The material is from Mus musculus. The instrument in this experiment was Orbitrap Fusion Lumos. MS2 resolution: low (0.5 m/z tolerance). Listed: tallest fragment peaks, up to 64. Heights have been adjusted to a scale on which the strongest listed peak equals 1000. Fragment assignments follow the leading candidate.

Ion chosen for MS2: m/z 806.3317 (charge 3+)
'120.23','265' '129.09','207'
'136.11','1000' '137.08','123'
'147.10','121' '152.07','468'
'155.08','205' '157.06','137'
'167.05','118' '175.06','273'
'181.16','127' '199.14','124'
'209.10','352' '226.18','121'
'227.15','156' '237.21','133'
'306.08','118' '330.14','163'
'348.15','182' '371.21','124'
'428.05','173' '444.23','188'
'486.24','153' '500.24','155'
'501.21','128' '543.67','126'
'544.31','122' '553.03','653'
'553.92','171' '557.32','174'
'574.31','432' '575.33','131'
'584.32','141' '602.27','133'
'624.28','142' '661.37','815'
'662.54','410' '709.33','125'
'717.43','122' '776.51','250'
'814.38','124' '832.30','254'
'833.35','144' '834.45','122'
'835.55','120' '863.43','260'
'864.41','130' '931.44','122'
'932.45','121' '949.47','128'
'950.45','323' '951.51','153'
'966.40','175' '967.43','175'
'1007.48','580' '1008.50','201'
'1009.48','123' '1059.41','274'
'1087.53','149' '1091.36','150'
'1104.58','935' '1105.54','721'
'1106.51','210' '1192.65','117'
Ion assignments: {"175.06": "y1 +R", "152.07": "y2²⁺ +Q", "574.31": "y5 +PSS", "661.37": "y6 +S", "776.51": "y7 +D", "863.43": "y8 +S", "950.45": "y9 +S", "1007.48": "y10 +G", "1104.58": "y11 +P", "553.03": "y11²⁺", "227.15": "b2 +EP", "966.40": "b9", "557.32": "y5-NH3", "209.10": "b2-H2O", "967.43": "b10-H3PO4", "199.14": "a2", "120.23": "imm F", "575.33": "y5 isotope", "662.54": "y6 isotope", "864.41": "y8 isotope", "951.51": "y9 isotope", "1008.50": "y10 isotope", "1105.54": "y11 isotope"}
Sequence: EPSS[Phospho]PGTDDVFTPGSSDSPSSQR
Chance of being right: 0.40
Other candidates: EPSSPGTDDVFT[Phospho]PGSSDSPSSQR, 0.30; EPS[Phospho]SPGTDDVFTPGSSDSPSSQR, 0.20; EPSSPGT[Phospho]DDVFTPGSSDSPSSQR, 0.05
Source protein: Sodium/hydrogen exchanger 1 (Slc9a1, Q61165) | Position in protein: 773-795 | Protein's organism: Mus musculus | Neutral mass: 2415.973 Da